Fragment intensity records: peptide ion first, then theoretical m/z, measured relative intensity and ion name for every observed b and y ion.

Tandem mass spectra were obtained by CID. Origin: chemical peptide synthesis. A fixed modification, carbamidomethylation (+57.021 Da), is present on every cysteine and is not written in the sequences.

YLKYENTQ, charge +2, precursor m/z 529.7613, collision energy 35
248.124 10 y2
277.155 28 b2
362.167 10 y3
405.250 14 b3
406.203 3 b6^2
448.230 6 y7^2
456.727 7 b7^2
491.210 4 y4
568.313 5 b4
654.273 32 y5
697.356 25 b5
782.368 100 y6
811.398 18 b6
895.452 11 y7
912.446 43 b7

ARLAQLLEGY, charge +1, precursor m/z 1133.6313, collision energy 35
341.230 1 b3
368.145 1 y3
412.267 3 b4
481.229 1 y4
540.325 6 b5
594.313 2 y5
653.409 6 b6
722.372 2 y6
766.493 16 b7
793.409 1 y7
895.536 100 b8
906.493 1 y8
952.557 20 b9
1062.594 2 y9

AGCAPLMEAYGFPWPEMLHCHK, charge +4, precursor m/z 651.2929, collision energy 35
232.120 1 y5^3
284.172 1 y2
289.096 1 b3
291.134 1 y4^2
347.676 1 y5^2
351.165 1 y8^3
360.134 5 b4
413.192 1 y9^3
413.197 1 y6^2
444.202 1 y3
445.543 4 y10^3
457.186 1 b5
494.565 5 y11^3
513.573 1 y12^3
526.244 2 y8^2
567.927 16 y13^3
570.270 17 b6
581.261 2 y4
591.606 10 y14^3
619.284 4 y9^2
667.810 36 y10^2
678.300 5 y16^3
701.311 7 b7
715.995 2 y17^3
741.344 22 y11^2
748.346 16 y18^3
769.855 100 y12^2
772.025 7 y19^3
819.353 2 b21^3
825.369 4 y20^3
825.386 4 y6
830.354 17 b8
851.387 65 y13^2
886.905 19 y14^2
901.391 25 b9
951.427 7 y15^2
954.428 1 y7
1016.947 1 y16^2
1051.481 1 y8
1064.454 1 b10
1073.489 1 y17^2
1079.981 1 b19^2
1121.475 3 b11
1157.534 1 y19^2
1268.544 1 b12

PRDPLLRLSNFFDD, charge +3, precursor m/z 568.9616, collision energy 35
185.098 1 b3^2
233.624 1 b4^2
249.072 12 y2
254.161 1 b2
290.166 1 b5^2
346.708 1 b6^2
369.188 2 b3
396.140 5 y3
424.759 4 b7^2
466.241 1 b4
481.301 3 b8^2
507.238 1 y8^2
524.817 47 b9^2
543.209 5 y4
579.325 1 b5
581.838 11 b10^2
655.372 57 b11^2
668.848 1 y11^2
692.409 1 b6
726.362 1 y12^2
728.907 100 b12^2
744.284 1 y6
786.420 70 b13^2
804.412 1 y13^2
848.510 1 b7
857.368 1 y7
961.594 1 b8
1013.469 1 y8
1126.553 1 y9

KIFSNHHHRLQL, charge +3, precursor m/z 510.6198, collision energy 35
242.186 3 b2
260.160 1 y2
333.706 4 y5^2
364.198 1 b6^2
373.245 1 y3
389.255 1 b3
402.235 18 y6^2
432.727 6 b7^2
470.765 3 y7^2
476.287 1 b4
501.257 2 b8^2
527.786 1 y8^2
529.346 4 y4
571.302 9 y9^2
579.307 5 b9^2
590.330 1 b5
635.849 15 b10^2
644.837 54 y10^2
666.405 15 y5
699.879 1 b11^2
701.379 100 y11^2
727.389 5 b6
803.464 3 y6
864.448 1 b7
940.522 1 y7
1001.506 1 b8
1054.565 1 y8
1141.597 1 y9

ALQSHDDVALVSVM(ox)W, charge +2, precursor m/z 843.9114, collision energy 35
313.187 1 b3
352.133 33 y2
384.170 1 b7^2
400.219 1 b4
433.704 3 b8^2
451.201 4 y3
469.222 1 b9^2
525.764 1 b10^2
537.278 1 b5
538.233 38 y4
575.299 1 b11^2
618.815 1 b12^2
637.301 18 y5
644.306 1 y11^2
652.305 1 b6
668.349 1 b13^2
687.822 1 y12^2
741.867 9 b14^2
750.385 9 y6
751.851 3 y13^2
767.332 2 b7
808.393 1 y14^2
821.423 7 y7
866.400 15 b8
920.491 1 y8
937.437 16 b9
1035.518 1 y9
1050.521 35 b10
1149.590 100 b11
1150.545 54 y10
1236.622 8 b12
1287.604 1 y11
1335.690 14 b13
1374.636 1 y12
1482.726 1 b14
1502.694 1 y13

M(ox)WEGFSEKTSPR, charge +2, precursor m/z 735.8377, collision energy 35
272.172 15 y2
334.122 20 b2
359.198 24 y6^2
359.204 24 y3
402.714 2 y7^2
460.251 41 y4
463.165 39 b3
476.248 2 y8^2
504.759 10 y9^2
506.216 2 b8^2
520.186 9 b4
569.280 25 y10^2
588.346 41 y5
600.255 6 b10^2
648.782 8 b11^2
662.320 18 y11^2
667.254 16 b5
717.389 36 y6
754.286 1 b6
804.421 49 y7
883.329 10 b7
951.489 19 y8
1008.511 100 y9
1011.424 6 b8
1112.472 9 b9
1137.553 53 y10
1199.504 7 b10
1296.557 7 b11
1323.633 1 y11

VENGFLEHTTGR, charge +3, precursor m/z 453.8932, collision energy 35
167.098 1 y3^2
175.119 1 y1
217.622 1 y4^2
229.118 11 b2
232.140 1 y2
286.151 1 y5^2
333.188 1 y3
343.161 1 b3
350.672 1 y6^2
400.183 1 b4
407.214 2 y7^2
434.236 1 y4
463.722 1 b8^2
480.749 2 y8^2
509.259 6 y9^2
514.246 1 b9^2
547.251 1 b5
566.281 100 y10^2
571.295 1 y5
593.280 1 b11^2
630.802 20 y11^2
660.335 1 b6
700.337 1 y6
789.378 1 b7
813.421 1 y7
926.437 1 b8
960.490 1 y8
1017.511 1 y9

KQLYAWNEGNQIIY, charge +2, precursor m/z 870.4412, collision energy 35
257.161 1 b2
295.165 8 y2
370.245 5 b3
408.249 7 y3
517.259 1 b8^2
533.308 16 b4
536.308 2 y4
602.791 3 b10^2
604.345 24 b5
650.351 4 y5
666.820 27 b11^2
707.372 10 y6
723.362 73 b12^2
779.904 100 b13^2
790.425 35 b6
836.415 8 y7
904.468 9 b7
950.458 17 y8
1033.510 15 b8
1090.532 5 b9
1136.537 14 y9
1204.575 7 b10
1207.574 11 y10
1332.633 10 b11
1370.638 4 y11
1445.717 30 b12
1483.722 2 y12
1558.801 1 b13
1611.780 1 y13

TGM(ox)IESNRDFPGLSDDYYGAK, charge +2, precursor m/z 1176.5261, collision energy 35
419.196 1 b4
438.235 14 y4
548.238 2 b5
584.259 1 b10^2
593.275 1 y11^2
601.298 69 y5
635.271 2 b6
661.296 4 b12^2
666.809 1 y12^2
716.325 66 y6
724.322 1 y13^2
749.313 4 b7
761.354 1 b14^2
802.373 2 y14^2
818.867 2 b15^2
831.352 14 y7
859.394 10 y15^2
876.381 2 b16^2
905.415 7 b8
918.384 36 y8
957.912 32 b17^2
967.432 10 y17^2
1020.441 100 b9
1023.974 6 y18^2
1031.468 11 y9
1039.444 11 b18^2
1067.955 7 b19^2
1088.490 21 y10
1097.491 6 y19^2
1103.473 62 b20^2
1167.510 55 b10
1185.542 50 y11
1264.563 3 b11
1321.584 4 b12
1332.611 94 y12
1434.668 24 b13
1447.638 8 y13
1521.700 5 b14
1603.739 5 y14
1636.727 37 b15
1717.782 4 y15
1751.754 42 b16
1804.814 8 y16
1914.817 9 b17
1933.856 1 y17

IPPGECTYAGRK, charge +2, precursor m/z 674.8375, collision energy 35
211.144 3 b2
303.214 5 y2
308.197 1 b3
360.235 1 y3
365.218 1 b4
428.211 1 y7^2
431.272 1 y4
492.732 1 y8^2
494.261 1 b5
521.243 1 y9^2
569.769 29 y10^2
594.336 2 y5
618.296 100 y11^2
654.292 1 b6
695.383 1 y6
755.339 1 b7
855.414 3 y7
918.403 1 b8
984.457 1 y8
989.440 1 b9
1041.478 2 y9
1046.461 1 b10
1138.531 31 y10
1202.562 1 b11
1235.584 1 y11

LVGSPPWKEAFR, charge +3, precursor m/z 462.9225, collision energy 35
161.597 1 y2^2
175.119 1 y1
197.116 1 y3^2
213.160 25 b2
261.637 1 y4^2
270.181 1 b3
322.187 1 y2
325.685 1 y5^2
357.213 1 b4
393.224 1 y3
418.724 1 y6^2
433.250 1 b8^2
497.771 1 b9^2
522.267 1 y4
533.290 1 b10^2
551.319 1 b6
559.293 2 y9^2
587.804 100 y10^2
606.824 1 b11^2
637.338 24 y11^2
650.362 1 y5
737.398 1 b7
836.441 1 y6
865.493 1 b8
933.494 1 y7
1030.547 1 y8

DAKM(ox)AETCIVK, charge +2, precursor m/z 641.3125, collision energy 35
187.071 1 b2
246.181 5 y2
267.123 1 b5^2
310.675 1 y5^2
315.166 9 b3
331.644 1 b6^2
359.265 2 y3
375.197 1 y6^2
382.168 1 b7^2
462.184 10 b8^2
462.202 10 b4
484.233 2 y8^2
518.726 1 b9^2
519.296 8 y4
533.239 6 b5
548.280 63 y9^2
568.260 1 b10^2
583.799 100 y10^2
620.344 24 y5
662.281 8 b6
749.386 19 y6
763.329 3 b7
820.423 60 y7
923.360 4 b8
967.459 65 y8
1036.444 9 b9
1095.554 1 y9
1135.512 10 b10